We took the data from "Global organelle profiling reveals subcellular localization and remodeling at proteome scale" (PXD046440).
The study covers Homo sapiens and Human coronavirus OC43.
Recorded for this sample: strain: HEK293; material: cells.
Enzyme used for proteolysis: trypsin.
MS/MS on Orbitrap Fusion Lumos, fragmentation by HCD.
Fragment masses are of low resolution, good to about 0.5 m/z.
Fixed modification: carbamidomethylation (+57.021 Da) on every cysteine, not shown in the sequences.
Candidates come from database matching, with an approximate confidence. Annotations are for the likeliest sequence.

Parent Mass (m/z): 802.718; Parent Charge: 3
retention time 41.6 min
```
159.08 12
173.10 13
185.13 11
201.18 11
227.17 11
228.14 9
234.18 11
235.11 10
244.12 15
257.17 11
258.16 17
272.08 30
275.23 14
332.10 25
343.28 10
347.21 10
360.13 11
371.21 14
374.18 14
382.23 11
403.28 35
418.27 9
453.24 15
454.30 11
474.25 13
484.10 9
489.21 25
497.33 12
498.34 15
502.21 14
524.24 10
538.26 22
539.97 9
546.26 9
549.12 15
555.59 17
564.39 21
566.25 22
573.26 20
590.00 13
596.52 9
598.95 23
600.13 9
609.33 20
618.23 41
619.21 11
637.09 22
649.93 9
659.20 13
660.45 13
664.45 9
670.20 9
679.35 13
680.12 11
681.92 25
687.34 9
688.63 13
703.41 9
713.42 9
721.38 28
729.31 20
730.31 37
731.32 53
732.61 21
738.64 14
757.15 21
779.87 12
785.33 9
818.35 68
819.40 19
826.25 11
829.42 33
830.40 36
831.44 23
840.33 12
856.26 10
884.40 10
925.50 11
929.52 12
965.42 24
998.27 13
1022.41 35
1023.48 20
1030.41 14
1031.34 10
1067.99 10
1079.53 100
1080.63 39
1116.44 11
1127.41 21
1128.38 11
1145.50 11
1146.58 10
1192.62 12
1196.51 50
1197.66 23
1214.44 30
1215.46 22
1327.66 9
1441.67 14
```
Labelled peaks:
- 275.23: y2+
- 374.18: y3+
- 489.21: y4+
- 618.23: y5+
- 731.32: y6+
- 818.35: y7+
- 965.42: y8+
- 1022.41: y9+
- 1079.53: y10+
- 1192.62: y11+
- 1067.99: y20++
- 159.08: b2+
- 272.08: b3+
- 371.21: b4+
- 884.40: b9+
- 1127.41: b11+
- 564.39: b11++
- 1214.44: b12+
- 664.45: b13++
- 1441.67: b15+
- 721.38: b15++
- 829.42: b17-H2O++
- 244.12: a3+
- 619.21: y5+ isotope
- 1023.48: y9+ isotope
- 1080.63: y10+ isotope
- 1128.38: b11+ isotope
- 1215.46: b12+ isotope
Likeliest peptide: SALVSSHSDNESLGGFSIEDVQK
Probability: 99%
Chemical formula: C101H160N28O40; Calculated monoisotopic mass: 2405.1347 Da; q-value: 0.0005; Source protein: PHD finger protein 6 (PHF6, Q8IWS0); Precursor neutral mass: 2405.132 Da; Termini: one end was not made by the enzyme